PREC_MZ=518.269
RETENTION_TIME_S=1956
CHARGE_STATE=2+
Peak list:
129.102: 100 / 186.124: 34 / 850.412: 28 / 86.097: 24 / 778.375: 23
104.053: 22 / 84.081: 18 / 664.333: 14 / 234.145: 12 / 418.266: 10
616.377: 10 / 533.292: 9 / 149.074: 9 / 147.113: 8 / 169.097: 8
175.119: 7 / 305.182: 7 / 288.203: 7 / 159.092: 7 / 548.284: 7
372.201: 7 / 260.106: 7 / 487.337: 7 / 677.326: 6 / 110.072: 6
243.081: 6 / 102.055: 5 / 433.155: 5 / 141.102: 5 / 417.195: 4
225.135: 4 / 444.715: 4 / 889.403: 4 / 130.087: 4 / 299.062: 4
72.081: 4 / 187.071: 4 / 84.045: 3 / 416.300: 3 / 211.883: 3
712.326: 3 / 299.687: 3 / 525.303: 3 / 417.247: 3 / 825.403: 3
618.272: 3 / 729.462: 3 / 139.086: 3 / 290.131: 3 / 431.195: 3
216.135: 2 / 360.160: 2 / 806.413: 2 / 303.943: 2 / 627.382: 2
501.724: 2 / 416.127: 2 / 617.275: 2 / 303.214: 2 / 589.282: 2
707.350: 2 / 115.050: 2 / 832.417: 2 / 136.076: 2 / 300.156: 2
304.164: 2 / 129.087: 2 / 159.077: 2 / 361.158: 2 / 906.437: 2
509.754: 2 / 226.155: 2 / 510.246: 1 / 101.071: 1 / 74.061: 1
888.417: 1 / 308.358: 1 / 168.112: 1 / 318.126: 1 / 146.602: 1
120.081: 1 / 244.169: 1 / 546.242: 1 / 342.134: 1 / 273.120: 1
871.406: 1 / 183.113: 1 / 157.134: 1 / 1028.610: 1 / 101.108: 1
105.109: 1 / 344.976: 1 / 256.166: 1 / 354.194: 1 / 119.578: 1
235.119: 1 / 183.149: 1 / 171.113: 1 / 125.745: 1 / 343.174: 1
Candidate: GKWMDLASK (prob. 99%)
Mods: none; Chemical formula: C46H74N12O13S; Share of listed intensity explained: 60%; Backbone bonds with an ion: 7 of 8; Source protein: Myosin-binding protein C, slow-type (Mybpc1, A0A571BEN1); Organism: Mus musculus; Measured neutral mass: 1034.523 Da; Stretches of unproven order: G1-K2
Peak annotations: 84.081 = immonium K-NH3, 86.097 = immonium L/I, 101.108 = immonium K, 104.053 = immonium M, 129.102 = y1-H2O, 130.087 = y1-NH3, 147.113 = y1, 159.092 = immonium W, 168.112 = b2-H2O, 169.097 = b2-NH3, 186.124 = b2, 216.135 = y2-H2O, 234.145 = y2, 300.156 = int(DLA), 305.182 = y3, 354.194 = b3-H2O, 360.160 = int(MDL), 372.201 = b3, 417.195 = y7-NH3^2, 418.266 = y4, 431.195 = int(MDLA), 433.155 = int(WMD), 509.754 = prec-NH3^2, 533.292 = y5, 618.272 = b5, 664.333 = y6, 850.412 = y7, 871.406 = b8-H2O
Likely also present: GGGEPKGELLEAIKR [z=3] - 115.050 = b2, 175.119 = y1, 303.214 = y2, 416.300 = y3, 487.337 = y4, 616.377 = y5, 712.326 = b8, 729.462 = y6, 1028.610 = y9

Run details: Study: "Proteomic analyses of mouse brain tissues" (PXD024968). The sample is from Mus musculus. Peptides were produced with trypsin as the protease. Instrument: Q Exactive HF; fragmentation: HCD.